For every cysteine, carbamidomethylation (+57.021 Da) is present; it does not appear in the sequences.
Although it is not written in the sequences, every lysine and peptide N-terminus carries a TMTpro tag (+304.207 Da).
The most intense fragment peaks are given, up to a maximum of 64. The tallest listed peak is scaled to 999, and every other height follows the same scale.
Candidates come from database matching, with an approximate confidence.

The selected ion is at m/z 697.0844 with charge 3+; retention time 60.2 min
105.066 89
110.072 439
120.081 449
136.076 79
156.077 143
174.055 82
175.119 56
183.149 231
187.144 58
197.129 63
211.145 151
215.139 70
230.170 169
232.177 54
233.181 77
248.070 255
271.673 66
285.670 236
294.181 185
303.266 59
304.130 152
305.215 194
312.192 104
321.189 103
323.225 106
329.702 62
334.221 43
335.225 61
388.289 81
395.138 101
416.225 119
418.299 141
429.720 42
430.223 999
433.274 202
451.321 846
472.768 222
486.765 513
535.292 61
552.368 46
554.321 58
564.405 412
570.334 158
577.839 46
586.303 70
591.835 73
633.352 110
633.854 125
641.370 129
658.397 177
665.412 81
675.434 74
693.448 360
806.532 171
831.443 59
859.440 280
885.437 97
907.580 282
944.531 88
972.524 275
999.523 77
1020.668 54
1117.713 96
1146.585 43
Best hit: QHAW[Dioxidation]LPLTIEIK
Reliability: probable
Elemental formula: C85[13C]14H159N19[15N]4O25
Error: +4.1 ppm
Bonds covered: 11 of 11
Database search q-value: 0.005
Species: Homo sapiens
Annotated peaks:
* 110.072 = imm H
* 183.149 = int(LP-CO)
* 187.144 = int(LT-CO)
* 197.129 = int(LT-H2O)
* 211.145 = int(LP)
* 215.139 = int(LT)
* 285.670 = b2^2
* 294.181 = int(PLT-H2O)
* 305.215 = intact tag
* 312.192 = int(PLT)
* 321.189 = b3^2
* 430.223 = b4^2
* 433.274 = b1
* 451.321 = y1
* 486.765 = b5^2
* 535.292 = b6^2
* 554.321 = int(PLTIE)
* 564.405 = y2
* 570.334 = b2
* 591.835 = b7^2
* 633.352 = b8-H2O^2
* 633.854 = b8-H2O^2 isotope
* 641.370 = b3
* 675.434 = y3-H2O
* 693.448 = y3
* 806.532 = y4
* 831.443 = a4
* 859.440 = b4
* 907.580 = y5
* 944.531 = a5
* 972.524 = b5
* 1020.668 = y6
* 1117.713 = y7

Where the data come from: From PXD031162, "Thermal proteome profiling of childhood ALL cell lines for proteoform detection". The sample was obtained from Homo sapiens. Cells heated 3 min at 8 temperatures (41–63 °C), freeze-thaw lysis, soluble fraction digested with Lys-C/trypsin, TMTpro 16-plex labeled (two cell lines per set), HiRIEF fractionation (pI 3-10), nanoLC C18 on Q Exactive HF, DDA top5 HCD. Sample details: material: cells; health: childhood B cell precursor acute lymphoblastic leukemia; extract: soluble protein after heat treatment; fraction: 55. The enzyme used for digestion was trypsin. Run on Q Exactive HF, fragmented with HCD.